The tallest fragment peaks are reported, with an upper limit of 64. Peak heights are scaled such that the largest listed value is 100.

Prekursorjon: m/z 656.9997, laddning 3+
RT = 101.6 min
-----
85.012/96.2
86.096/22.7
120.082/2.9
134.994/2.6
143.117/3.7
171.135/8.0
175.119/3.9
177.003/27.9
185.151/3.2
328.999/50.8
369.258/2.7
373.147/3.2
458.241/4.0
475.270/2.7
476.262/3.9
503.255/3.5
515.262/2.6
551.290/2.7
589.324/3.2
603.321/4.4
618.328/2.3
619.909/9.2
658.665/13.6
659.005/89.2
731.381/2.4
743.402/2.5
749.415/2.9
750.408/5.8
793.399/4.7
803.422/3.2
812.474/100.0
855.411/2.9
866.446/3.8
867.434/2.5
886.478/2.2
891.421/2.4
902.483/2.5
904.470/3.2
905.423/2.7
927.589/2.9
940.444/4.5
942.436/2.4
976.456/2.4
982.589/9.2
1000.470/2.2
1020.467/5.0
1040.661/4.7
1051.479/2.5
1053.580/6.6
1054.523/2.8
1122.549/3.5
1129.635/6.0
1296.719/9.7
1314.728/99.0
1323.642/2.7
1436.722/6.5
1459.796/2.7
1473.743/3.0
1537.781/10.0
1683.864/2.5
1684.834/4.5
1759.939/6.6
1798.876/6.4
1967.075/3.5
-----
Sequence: GLNFTLFRPFNWM(ox)GPR
Reliability: 0.90
Mods: oxidation on M13
Elemental formula: C93H133N25O21S
Precursor mass error: -2.8 ppm
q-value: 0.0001
Protein's organism: Pseudomonas fluorescens
Residues whose order the peaks leave open: G1-L2, F7-R8, P9-P15
What each peak is:
imm. L/I	86.096
imm. F	120.082
a2	143.117
y1	175.119
b8²⁺	475.270
b5-H2O	515.262
y14-NH3²⁺	891.421
y8	1020.467
y10	1323.642
y11	1436.722
y12	1537.781
y13	1684.834
y14	1798.876

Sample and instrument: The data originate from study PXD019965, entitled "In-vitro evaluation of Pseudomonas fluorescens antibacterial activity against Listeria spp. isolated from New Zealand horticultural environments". The sample derives from Pseudomonas fluorescens. The proteins underwent trypsin digestion. MS/MS acquired on TripleTOF 6600.